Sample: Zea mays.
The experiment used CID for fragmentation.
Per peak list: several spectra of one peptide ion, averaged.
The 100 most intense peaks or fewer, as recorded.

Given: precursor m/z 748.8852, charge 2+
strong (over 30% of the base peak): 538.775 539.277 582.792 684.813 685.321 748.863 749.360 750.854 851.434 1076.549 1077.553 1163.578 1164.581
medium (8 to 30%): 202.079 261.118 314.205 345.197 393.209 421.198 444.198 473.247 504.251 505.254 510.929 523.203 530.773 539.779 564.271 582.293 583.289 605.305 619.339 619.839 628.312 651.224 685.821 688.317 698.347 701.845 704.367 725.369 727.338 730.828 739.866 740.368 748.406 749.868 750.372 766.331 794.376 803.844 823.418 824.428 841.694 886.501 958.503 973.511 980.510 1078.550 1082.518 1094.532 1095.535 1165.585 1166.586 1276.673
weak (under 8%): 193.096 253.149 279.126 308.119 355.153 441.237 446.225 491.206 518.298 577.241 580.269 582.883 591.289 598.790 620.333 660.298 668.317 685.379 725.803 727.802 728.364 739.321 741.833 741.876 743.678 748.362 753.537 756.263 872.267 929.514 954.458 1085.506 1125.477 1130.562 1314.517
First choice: GYISPQFVTN[+0.9840]LEK
Confidence: secure
Modified residues: deamidation on N10; Backbone bonds with an ion: 7 of 12; Order not fixed by the main ion series: G1-Y2, P5-Q6, N10-K13
Labelled peaks: 1076.549 y9, 749.360 prec 2+ isotope, 748.863 prec 2+, 1077.553 y9 isotope, 1163.578 y10, 538.775 y9 2+, 851.434 y7, 1164.581 y10 isotope, 582.792 y10 2+ isotope, 750.372 prec 2+ 3rd isotope, 740.368 prec-NH3 2+, 582.293 y10 2+, 749.868 prec 2+ 2nd isotope, 605.305 y5, 704.367 y6, 1078.550 y9 2nd isotope, 421.198 b4, 583.289 y10 2+ 2nd isotope, 393.209 a4, 504.251 y4, 739.866 prec-H2O 2+, 1165.585 y10 2nd isotope, 1276.673 y11, 688.317 internal PQFVTN[+0.9840], 1166.586 y10 3rd isotope, 628.312 b6-H2O, 193.096 a2